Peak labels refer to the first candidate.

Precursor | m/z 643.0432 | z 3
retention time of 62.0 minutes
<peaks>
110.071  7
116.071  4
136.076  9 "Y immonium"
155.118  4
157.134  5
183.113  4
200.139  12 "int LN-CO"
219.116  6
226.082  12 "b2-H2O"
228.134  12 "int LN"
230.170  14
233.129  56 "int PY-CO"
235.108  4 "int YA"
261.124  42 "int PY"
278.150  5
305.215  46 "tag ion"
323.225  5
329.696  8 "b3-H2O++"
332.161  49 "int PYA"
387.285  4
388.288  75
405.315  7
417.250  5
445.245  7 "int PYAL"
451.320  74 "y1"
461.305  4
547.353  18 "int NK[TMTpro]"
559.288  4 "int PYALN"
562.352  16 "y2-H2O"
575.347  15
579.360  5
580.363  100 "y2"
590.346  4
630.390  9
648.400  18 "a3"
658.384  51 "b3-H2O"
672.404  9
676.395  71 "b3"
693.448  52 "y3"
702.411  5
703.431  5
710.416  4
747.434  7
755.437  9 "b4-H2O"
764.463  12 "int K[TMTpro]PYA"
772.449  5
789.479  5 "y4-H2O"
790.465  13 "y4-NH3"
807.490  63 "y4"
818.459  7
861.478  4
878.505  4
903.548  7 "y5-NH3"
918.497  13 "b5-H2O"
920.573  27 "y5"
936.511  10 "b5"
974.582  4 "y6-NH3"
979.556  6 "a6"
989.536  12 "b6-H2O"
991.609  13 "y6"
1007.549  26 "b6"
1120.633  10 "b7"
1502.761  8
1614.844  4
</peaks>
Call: ENK[TMTpro]PYALNLEK[TMTpro], firm
Calculated mass: 1926.1072 Da
Mass error: +0.3 ppm
Explained intensity: 79%
Residues whose order the peaks leave open: E1-K3, P4-Y5

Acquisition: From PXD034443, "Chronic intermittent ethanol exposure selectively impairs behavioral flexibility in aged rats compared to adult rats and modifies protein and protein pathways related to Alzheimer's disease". The biological material was derived from Rattus norvegicus. The sample: material: hippocampus; time: young adult (8 weeks old at start); tmt mix: ethanol gavage and water gavage rats; fraction: 2. Proteolysis: trypsin. The instrument in this experiment was Q Exactive HF.